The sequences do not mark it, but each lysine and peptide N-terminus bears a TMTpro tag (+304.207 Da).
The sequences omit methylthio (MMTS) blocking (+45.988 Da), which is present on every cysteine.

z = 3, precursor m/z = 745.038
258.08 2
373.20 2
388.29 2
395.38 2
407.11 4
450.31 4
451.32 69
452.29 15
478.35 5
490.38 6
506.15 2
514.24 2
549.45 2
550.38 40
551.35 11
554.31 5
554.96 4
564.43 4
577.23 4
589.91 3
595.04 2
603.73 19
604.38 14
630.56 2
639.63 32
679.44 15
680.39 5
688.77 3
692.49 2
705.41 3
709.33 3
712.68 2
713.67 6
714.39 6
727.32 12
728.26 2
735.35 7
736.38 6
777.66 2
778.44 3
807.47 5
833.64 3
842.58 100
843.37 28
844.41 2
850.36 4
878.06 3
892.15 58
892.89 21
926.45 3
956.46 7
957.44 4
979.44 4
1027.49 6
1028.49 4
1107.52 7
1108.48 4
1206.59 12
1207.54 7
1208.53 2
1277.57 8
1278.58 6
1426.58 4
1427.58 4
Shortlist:
* SDEVDEQVACQEVK: 99%
Calculated monoisotopic mass: 2232.0899 Da
Cleavages seen: 10 of 13
Protein match: A-kinase anchor protein 12 (AKAP12, Q02952)
Species: Homo sapiens
Neutral mass: 2232.092 Da
Order taken from the database: S1-V4
Fragment matches: 451.32 = y(1) +K, 550.38 = y(2) +V, 679.44 = y(3) +E, 807.47 = y(4) +Q, 956.46 = y(5) +C, 1027.49 = y(6) +A, 735.35 = b(4), 850.36 = b(5) +D, 979.44 = b(6) +E, 1107.52 = b(7) +Q, 554.31 = b(7)²⁺, 1206.59 = b(8) +V, 603.73 = b(8)²⁺, 1277.57 = b(9) +A, 639.63 = b(9)²⁺, 1426.58 = b(10) +C, 842.58 = b(12)²⁺ +QE, 892.15 = b(13)²⁺ +V, 452.29 = y(1) isotope, 551.35 = y(2) isotope, 680.39 = y(3) isotope, 957.44 = y(5) isotope, 1028.49 = y(6) isotope, 1108.48 = b(7) isotope, 1207.54 = b(8) isotope, 1278.58 = b(9) isotope, 1427.58 = b(10) isotope

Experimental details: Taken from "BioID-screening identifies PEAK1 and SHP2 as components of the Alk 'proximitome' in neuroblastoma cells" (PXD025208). Sample from Homo sapiens. The sample: strain: neuroblastoma cell line expressing inducible ALK-BirA*; material: cells; extract: streptavidin pull-down of biotinylated proteins. Digestion enzyme: trypsin. MS2 spectra: CID, acquired on Orbitrap Fusion Lumos. Fragment masses are of low resolution, good to about 0.5 m/z.